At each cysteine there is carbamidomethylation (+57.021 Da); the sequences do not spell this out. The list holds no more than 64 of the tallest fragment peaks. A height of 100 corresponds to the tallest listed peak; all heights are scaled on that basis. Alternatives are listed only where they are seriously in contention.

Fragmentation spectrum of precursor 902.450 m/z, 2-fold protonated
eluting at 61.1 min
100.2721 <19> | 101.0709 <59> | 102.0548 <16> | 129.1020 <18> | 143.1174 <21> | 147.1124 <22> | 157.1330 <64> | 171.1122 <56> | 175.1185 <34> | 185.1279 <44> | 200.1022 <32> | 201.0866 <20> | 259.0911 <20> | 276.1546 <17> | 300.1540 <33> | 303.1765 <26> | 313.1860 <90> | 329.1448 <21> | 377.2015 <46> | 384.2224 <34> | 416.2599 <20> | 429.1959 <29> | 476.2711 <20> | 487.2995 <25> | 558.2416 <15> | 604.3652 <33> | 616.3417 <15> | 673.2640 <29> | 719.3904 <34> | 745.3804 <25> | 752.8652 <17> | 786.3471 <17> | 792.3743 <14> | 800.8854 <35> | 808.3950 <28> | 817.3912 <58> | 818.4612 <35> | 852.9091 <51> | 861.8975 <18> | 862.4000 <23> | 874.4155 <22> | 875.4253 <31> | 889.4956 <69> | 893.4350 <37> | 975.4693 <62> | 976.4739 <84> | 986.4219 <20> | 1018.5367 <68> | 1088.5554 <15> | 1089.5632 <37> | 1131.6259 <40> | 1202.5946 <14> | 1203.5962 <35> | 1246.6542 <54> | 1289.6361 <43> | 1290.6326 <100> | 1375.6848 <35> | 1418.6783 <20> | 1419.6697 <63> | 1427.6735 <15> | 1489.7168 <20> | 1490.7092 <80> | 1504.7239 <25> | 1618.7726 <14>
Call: VAEEEDLEAVDKVTEK
ID confidence: near certain
Elemental formula: C76H126N18O32; Calculated mass: 1802.8786 Da; Matched intensity: 43%; Bonds covered: 15 of 15; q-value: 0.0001; From protein: Eukaryotic translation initiation factor 2 subunit beta (AXG93_1024s1010, A0A176VPK6); Taxon: Marchantia polymorpha
Annotated peaks:
100.2721 <19> <unknown> | 101.0709 <59> <unknown> | 102.0548 <16> <imm E> | 129.1020 <18> <y1-H2O> | 143.1174 <21> <a2> | 147.1124 <22> <y1> | 157.1330 <64> <unknown> | 171.1122 <56> <b2> | 175.1185 <34> <unknown> | 185.1279 <44> <unknown> | 200.1022 <32> <unknown> | 201.0866 <20> <AE internal> | 259.0911 <20> <EE internal> | 276.1546 <17> <y2> | 300.1540 <33> <b3> | 303.1765 <26> <unknown> | 313.1860 <90> <unknown> | 329.1448 <21> <unknown> | 377.2015 <46> <y3> | 384.2224 <34> <unknown> | 416.2599 <20> <unknown> | 429.1959 <29> <b4> | 476.2711 <20> <y4> | 487.2995 <25> <unknown> | 558.2416 <15> <b5> | 604.3652 <33> <y5> | 616.3417 <15> <unknown> | 673.2640 <29> <b6> | 719.3904 <34> <y6> | 745.3804 <25> <unknown> | 752.8652 <17> <y13²⁺> | 786.3471 <17> <b7> | 792.3743 <14> <unknown> | 800.8854 <35> <unknown> | 808.3950 <28> <unknown> | 817.3912 <58> <y14²⁺> | 818.4612 <35> <y7> | 852.9091 <51> <y15²⁺> | 861.8975 <18> <unknown> | 862.4000 <23> <unknown> | 874.4155 <22> <unknown> | 875.4253 <31> <unknown> | 889.4956 <69> <y8> | 893.4350 <37> <parent-H2O²⁺> | 975.4693 <62> <unknown> | 976.4739 <84> <unknown> | 986.4219 <20> <b9> | 1018.5367 <68> <y9> | 1088.5554 <15> <unknown> | 1089.5632 <37> <unknown> | 1131.6259 <40> <y10> | 1202.5946 <14> <unknown> | 1203.5962 <35> <unknown> | 1246.6542 <54> <y11> | 1289.6361 <43> <unknown> | 1290.6326 <100> <unknown> | 1375.6848 <35> <y12> | 1418.6783 <20> <unknown> | 1419.6697 <63> <unknown> | 1427.6735 <15> <b13> | 1489.7168 <20> <unknown> | 1490.7092 <80> <unknown> | 1504.7239 <25> <y13> | 1618.7726 <14> <unknown>

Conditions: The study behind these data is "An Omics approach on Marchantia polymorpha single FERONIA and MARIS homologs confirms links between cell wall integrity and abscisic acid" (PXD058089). Sample species: Marchantia polymorpha. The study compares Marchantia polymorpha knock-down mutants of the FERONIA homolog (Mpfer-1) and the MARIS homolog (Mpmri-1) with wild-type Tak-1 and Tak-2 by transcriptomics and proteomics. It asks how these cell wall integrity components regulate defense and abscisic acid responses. Protease used: trypsin. Tandem mass spectra were obtained on Q Exactive Plus by means of HCD fragmentation.